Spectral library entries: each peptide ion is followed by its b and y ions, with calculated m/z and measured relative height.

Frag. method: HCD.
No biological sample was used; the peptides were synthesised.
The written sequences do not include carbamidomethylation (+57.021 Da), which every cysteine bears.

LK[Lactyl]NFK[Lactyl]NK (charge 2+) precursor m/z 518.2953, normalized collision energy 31
922.499: 31 (y6) / 889.478: 1 (b6) / 775.435: 2 (b5) / 722.383: 100 (y5) / 608.340: 18 (y4) / 575.319: 5 (b4) / 461.753: 13 (y6++) / 461.272: 28 (y3) / 428.250: 11 (b3) / 314.207: 42 (b2)
261.156: 21 (y2) / 147.113: 35 (y1)

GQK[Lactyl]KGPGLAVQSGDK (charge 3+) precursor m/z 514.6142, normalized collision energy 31
874.463: 49 (y9) / 817.441: 18 (y8) / 704.357: 100 (y7) / 633.320: 44 (y6) / 571.320: 1 (b5) / 534.252: 22 (y5) / 514.772: 42 (y11++) / 486.261: 23 (y10++) / 455.261: 2 (b9++) / 437.735: 1 (y9++)
409.224: 2 (y8++) / 406.193: 20 (y4) / 386.203: 25 (b3) / 363.201: 1 (b7++) / 319.161: 5 (y3) / 262.140: 4 (y2) / 257.653: 1 (b4++) / 186.087: 3 (b2) / 147.113: 18 (y1)

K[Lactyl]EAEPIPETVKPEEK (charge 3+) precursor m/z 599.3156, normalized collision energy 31
1266.694: 2 (y11) / 1056.557: 60 (y9) / 959.504: 6 (y8) / 837.435: 1 (b7) / 830.462: 42 (y7) / 798.412: 3 (y14++) / 740.383: 23 (b6) / 729.414: 7 (y6) / 698.372: 1 (y12++) / 633.851: 33 (y11++)
630.346: 7 (y5) / 627.298: 14 (b5) / 530.246: 48 (b4) / 528.782: 100 (y9++) / 502.251: 40 (y4) / 480.256: 5 (y8++) / 415.735: 2 (y7++) / 405.198: 2 (y3) / 401.203: 33 (b3) / 365.211: 5 (y6++)
330.166: 44 (b2) / 276.155: 33 (y2) / 203.103: 13 (y3++) / 147.113: 58 (y1)

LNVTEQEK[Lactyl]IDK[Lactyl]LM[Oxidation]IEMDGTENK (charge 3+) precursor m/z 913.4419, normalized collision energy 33
1555.821: 8 (b12) / 1442.737: 20 (b11) / 1242.621: 36 (b10) / 1127.594: 37 (b9) / 1036.462: 95 (y9) / 1014.510: 41 (b8) / 923.378: 100 (y8) / 814.394: 23 (b7) / 794.335: 74 (y7) / 721.872: 15 (b11++)
685.352: 16 (b6) / 663.294: 43 (y6) / 557.293: 12 (b5) / 548.267: 61 (y5) / 491.246: 8 (y4) / 428.250: 12 (b4) / 390.198: 10 (y3) / 327.203: 19 (b3) / 261.156: 31 (y2) / 228.134: 44 (b2)
147.113: 12 (y1)

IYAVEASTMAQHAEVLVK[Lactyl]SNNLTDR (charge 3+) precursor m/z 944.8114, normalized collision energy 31
1866.967: 2 (y16) / 1714.847: 1 (b16) / 1667.871: 11 (y14) / 1601.763: 2 (b15) / 1530.812: 16 (y13) / 1502.694: 1 (b14) / 1459.775: 17 (y12) / 1373.652: 2 (b13) / 1360.171: 3 (y24++) / 1330.733: 9 (y11)
1329.658: 2 (b24++) / 1302.615: 4 (b12) / 1278.640: 32 (y23++) / 1243.121: 11 (y22++) / 1231.664: 31 (y10) / 1221.620: 5 (b22++) / 1193.587: 24 (y21++) / 1165.556: 6 (b11) / 1165.078: 2 (b21++) / 1129.066: 29 (y20++)
1118.580: 35 (y9) / 1093.547: 13 (y19++) / 1051.035: 2 (b19++) / 1019.512: 50 (y8) / 999.507: 5 (y17++) / 933.987: 7 (y16++) / 907.461: 4 (b17++) / 898.469: 1 (y15++) / 834.439: 7 (y14++) / 819.396: 40 (y7)
751.851: 7 (b14++) / 732.363: 14 (y6) / 730.391: 1 (y12++) / 687.330: 7 (b13++) / 651.811: 2 (b12++) / 647.340: 5 (b6) / 618.321: 6 (y5) / 616.336: 16 (y10++) / 576.303: 4 (b5) / 504.278: 7 (y4)
447.260: 20 (b4) / 391.194: 14 (y3) / 348.192: 88 (b3) / 290.146: 10 (y2) / 277.155: 100 (b2) / 175.119: 43 (y1)

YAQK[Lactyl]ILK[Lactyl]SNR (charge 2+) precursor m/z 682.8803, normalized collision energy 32
1201.690: 5 (y9) / 1130.653: 21 (y8) / 1002.594: 52 (y7) / 989.567: 1 (b7) / 802.478: 72 (y6) / 789.451: 2 (b6) / 689.394: 100 (y5) / 676.366: 9 (b5) / 576.310: 58 (y4) / 565.830: 5 (y8++)
563.282: 24 (b4) / 501.801: 3 (y7++) / 401.743: 2 (y6++) / 395.229: 1 (b6++) / 376.194: 60 (y3) / 363.166: 29 (b3) / 345.201: 3 (y5++) / 289.162: 12 (y2) / 235.108: 32 (b2) / 175.119: 25 (y1)

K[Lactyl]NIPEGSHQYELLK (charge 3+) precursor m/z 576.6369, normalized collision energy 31
1300.653: 8 (y11) / 1203.600: 1 (y10) / 1074.558: 2 (y9) / 1017.536: 1 (y8) / 930.504: 3 (y7) / 798.399: 1 (b7) / 793.445: 1 (y6) / 764.394: 1 (y13++) / 711.367: 26 (b6) / 707.372: 11 (y12++)
678.315: 9 (b11++) / 665.387: 5 (y5) / 650.830: 53 (y11++) / 613.794: 4 (b10++) / 602.304: 10 (y10++) / 537.783: 6 (y9++) / 465.756: 5 (y7++) / 428.250: 16 (b3) / 373.281: 1 (y3) / 356.187: 4 (b6++)
315.166: 51 (b2) / 263.155: 1 (b4++) / 260.197: 14 (y2) / 187.144: 6 (y3++) / 147.113: 100 (y1)